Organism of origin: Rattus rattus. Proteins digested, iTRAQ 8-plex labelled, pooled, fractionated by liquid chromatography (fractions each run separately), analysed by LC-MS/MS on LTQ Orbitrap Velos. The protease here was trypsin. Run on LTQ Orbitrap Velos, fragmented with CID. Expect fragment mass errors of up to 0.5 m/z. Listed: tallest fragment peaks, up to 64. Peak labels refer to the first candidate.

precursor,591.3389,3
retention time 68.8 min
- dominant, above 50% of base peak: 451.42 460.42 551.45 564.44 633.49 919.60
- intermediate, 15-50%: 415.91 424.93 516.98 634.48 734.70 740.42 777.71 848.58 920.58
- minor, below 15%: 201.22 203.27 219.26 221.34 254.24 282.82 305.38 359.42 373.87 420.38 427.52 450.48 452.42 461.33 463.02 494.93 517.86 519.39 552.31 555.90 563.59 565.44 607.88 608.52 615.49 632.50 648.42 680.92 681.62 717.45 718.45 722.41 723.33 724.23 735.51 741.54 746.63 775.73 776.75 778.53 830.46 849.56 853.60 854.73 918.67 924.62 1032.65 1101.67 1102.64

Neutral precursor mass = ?
By the relation M = (m/z − 1.00728) × 3, M is 1770.995 Da.

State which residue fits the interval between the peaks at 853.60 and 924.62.
It works out to 71.02, which fits alanine (A) (residue mass 71.04).

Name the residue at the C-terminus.
Lysine (K).

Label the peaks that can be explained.
305.38  y3++
415.91  b5-H2O++
420.38  b1
424.93  b5++
427.52  y5++
451.42  y1
452.42  y1 isotope
460.42  b6++
463.02  y6++
516.98  b7++
519.39  y7++
633.49  y9++
717.45  b4-H2O
718.45  b4-H2O isotope
722.41  y4-H2O
740.42  y4
741.54  y4 isotope
848.58  b5
849.56  b5 isotope
853.60  y5
854.73  y5 isotope
919.60  b6
920.58  b6 isotope
924.62  y6
1032.65  b7

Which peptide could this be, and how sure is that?
[iTRAQ8plex]-DSDLLALMTGK[iTRAQ8plex]
Conf.: secure, 99%

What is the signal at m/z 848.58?
Assignment for m/z 848.58: b5, i.e. the first 5 residues (DSDLL), charge 1+.

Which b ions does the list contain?
b1, b5, b6 and b7.

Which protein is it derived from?
Sterol carrier protein 2 (Scp2, P11915, Rattus norvegicus), residues 501 to 511 (shared; other genes: 1).

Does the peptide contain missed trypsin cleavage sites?
No site was missed.